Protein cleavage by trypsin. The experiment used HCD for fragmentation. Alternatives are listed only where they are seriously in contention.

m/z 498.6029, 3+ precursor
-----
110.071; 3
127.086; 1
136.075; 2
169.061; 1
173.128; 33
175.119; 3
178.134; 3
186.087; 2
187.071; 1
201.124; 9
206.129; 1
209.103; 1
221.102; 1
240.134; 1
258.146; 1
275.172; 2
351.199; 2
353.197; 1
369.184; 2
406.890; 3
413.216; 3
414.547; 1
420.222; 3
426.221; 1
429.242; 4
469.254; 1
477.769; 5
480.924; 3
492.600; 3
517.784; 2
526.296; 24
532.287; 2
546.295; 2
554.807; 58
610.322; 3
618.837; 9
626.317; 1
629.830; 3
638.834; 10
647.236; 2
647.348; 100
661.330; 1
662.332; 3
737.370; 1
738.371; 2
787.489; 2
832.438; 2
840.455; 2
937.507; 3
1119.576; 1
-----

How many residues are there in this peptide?
Residue count: 14.

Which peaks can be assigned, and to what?
y1+ +R = 175.12, y7++ = 429.24, y8++ +P = 477.77, y9++ +P = 526.30, y10++ +G = 554.81, y11++ +Q = 618.84, y12++ +G = 647.35, b2+ +SL = 201.12, b3+ +G = 258.15, y7-NH3+ = 840.46, y8-NH3+ = 937.51, y8-NH3++ = 469.25, y9-NH3++ = 517.78, y10-NH3++ = 546.30, y11-NH3++ = 610.32, y12-NH3++ = 638.83, b3-H2O+ = 240.13, a2+ = 173.13, precursor-H2O+++ = 492.60, GQ internal = 186.09

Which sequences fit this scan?
SLGQGPPPGRFPQR (near certain)

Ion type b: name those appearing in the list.
b2 and b3.

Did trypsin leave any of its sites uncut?
Missed cleavage count: 1; located after R10.

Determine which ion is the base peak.
mz=647.348; ion=y12++; description=the last 12 residues (GQGPPPGRFPQR), charge 2+

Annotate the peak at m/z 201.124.
The ion observed at m/z 201.124 is b2+. It represents the first 2 residues (SL), charge 1+.